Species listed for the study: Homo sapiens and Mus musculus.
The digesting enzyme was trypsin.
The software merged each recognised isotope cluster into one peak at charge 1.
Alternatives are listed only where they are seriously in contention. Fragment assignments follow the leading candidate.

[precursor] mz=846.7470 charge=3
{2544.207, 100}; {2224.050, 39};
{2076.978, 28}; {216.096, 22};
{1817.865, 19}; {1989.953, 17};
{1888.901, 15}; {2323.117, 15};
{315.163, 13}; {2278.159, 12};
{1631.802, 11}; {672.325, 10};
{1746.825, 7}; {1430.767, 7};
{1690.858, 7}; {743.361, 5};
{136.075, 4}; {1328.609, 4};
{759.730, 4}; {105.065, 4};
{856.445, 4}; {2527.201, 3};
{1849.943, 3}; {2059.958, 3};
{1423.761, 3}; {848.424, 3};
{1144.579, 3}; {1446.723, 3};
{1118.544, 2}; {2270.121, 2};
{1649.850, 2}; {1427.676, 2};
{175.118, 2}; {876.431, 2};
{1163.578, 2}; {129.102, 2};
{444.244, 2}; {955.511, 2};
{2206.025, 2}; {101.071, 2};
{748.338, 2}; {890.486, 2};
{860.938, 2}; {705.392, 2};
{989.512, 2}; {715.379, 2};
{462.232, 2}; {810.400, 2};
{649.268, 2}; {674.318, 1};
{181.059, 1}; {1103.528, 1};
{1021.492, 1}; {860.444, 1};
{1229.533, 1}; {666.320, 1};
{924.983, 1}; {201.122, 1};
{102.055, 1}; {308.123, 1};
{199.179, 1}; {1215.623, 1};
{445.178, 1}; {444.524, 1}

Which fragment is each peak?
* 175.118 = y1
* 649.268 = y5
* 748.338 = y6
* 876.431 = y7
* 989.512 = y8
* 1118.544 = y9
* 1446.723 = y12
* 1631.802 = y14
* 1746.825 = y15
* 1817.865 = y16
* 1888.901 = y17
* 1989.953 = y18
* 2076.978 = y19
* 2224.050 = y20
* 2323.117 = y21
* 216.096 = b2
* 315.163 = b3
* 462.232 = b4
* 2059.958 = y19-17
* 2206.025 = y20-18
* 1103.528 = y20-18(2+)
* 101.071 = imm. Q
* 102.055 = imm. E

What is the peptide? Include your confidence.
SQVFSTAADGQTQVEIKVC[+57.0215]QGER (very high, 99%)

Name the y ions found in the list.
y1, y5, y6, y7, y8, y9, y12, y14, y15, y16, y17, y18, y19, y20 and y21.

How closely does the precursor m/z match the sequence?
Theoretical m/z 846.7466; mass error +0.5 ppm.

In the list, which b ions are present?
b2, b3 and b4.